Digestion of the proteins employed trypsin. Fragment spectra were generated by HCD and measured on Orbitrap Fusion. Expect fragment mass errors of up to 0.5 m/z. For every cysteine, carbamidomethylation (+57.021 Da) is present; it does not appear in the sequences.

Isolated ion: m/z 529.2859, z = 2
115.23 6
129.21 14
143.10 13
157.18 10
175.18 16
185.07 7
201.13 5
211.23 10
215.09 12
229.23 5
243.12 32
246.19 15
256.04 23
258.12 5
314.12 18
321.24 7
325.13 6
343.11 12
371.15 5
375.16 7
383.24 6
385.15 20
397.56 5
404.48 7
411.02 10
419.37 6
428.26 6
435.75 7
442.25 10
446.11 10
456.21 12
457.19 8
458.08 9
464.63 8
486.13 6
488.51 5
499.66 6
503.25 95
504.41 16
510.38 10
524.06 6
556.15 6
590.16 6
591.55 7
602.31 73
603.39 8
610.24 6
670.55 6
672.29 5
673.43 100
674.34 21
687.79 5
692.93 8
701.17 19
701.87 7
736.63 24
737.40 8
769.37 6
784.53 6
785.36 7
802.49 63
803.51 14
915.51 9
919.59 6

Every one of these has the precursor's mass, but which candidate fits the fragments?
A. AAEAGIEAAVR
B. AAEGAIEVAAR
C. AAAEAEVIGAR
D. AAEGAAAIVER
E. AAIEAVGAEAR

E, AAIEAVGAEAR. Matched ions (b and y): 6 for A, 5 for B, 7 for C, 4 for D and 14 for E.

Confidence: almost certain
Fragment matches:
| m/z | ion |
|---|---|
| 143.10 | b2 |
| 157.18 | y1-H2O |
| 175.18 | y1 |
| 243.12 | y5-H2O++ |
| 246.19 | y2 |
| 256.04 | b3 |
| 375.16 | y3 |
| 385.15 | b4 |
| 446.11 | y4 |
| 456.21 | b5 |
| 486.13 | y5-NH3 |
| 503.25 | y5 |
| 504.41 | y5 isotope |
| 602.31 | y6 |
| 603.39 | y6 isotope |
| 673.43 | y7 |
| 674.34 | y7 isotope |
| 785.36 | y8-NH3 |
| 802.49 | y8 |
| 803.51 | y8 isotope |
| 915.51 | y9 |